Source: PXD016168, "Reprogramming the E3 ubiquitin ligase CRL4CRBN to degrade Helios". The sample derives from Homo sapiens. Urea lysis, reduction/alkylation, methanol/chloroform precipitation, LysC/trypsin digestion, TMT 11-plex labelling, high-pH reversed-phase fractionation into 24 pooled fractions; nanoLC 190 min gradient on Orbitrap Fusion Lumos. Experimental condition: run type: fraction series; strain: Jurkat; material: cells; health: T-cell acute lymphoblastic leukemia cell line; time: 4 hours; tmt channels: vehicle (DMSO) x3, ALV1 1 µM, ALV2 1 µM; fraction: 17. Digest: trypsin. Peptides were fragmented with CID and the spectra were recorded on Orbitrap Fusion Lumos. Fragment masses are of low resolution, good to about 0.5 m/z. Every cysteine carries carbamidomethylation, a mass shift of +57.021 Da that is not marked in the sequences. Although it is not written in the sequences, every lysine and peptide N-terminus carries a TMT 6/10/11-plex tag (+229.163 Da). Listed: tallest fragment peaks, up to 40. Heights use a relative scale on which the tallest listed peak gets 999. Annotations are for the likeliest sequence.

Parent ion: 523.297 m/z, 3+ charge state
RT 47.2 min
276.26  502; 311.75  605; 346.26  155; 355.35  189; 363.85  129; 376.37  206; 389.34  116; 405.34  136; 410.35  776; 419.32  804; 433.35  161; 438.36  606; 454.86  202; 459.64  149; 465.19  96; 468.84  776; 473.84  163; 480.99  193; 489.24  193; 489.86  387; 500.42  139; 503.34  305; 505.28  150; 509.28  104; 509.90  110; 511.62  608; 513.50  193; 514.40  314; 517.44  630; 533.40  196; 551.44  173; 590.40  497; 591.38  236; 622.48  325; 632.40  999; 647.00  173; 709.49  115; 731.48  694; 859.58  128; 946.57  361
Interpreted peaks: y2 (276.26) | b4++ (311.75) | b5++ (355.35) | y3 (389.34) | a2 (410.35) | b6++ (419.32) | b2 (438.36) | b7++ (468.84) | y8++ (473.84) | y9-H2O++ (500.42) | y4 (503.34) | y9++ (509.28) | p-H2O+++ (517.44) | b8++ or b3-H2O (533.40) | b3 (551.44) | b9++ (590.40) | b4 (622.48) | y5 (632.40) | b10++ (647.00) | b5 (709.49) | y6 (731.48) | y7 (859.58) | y8 (946.57)
Proposed peptides: {"AHLASQVENLTR": "99%"}
Modified residues: only the fixed ones; Bonds covered: 9 of 11; Organism: Homo sapiens; Precursor neutral mass: 1566.869 Da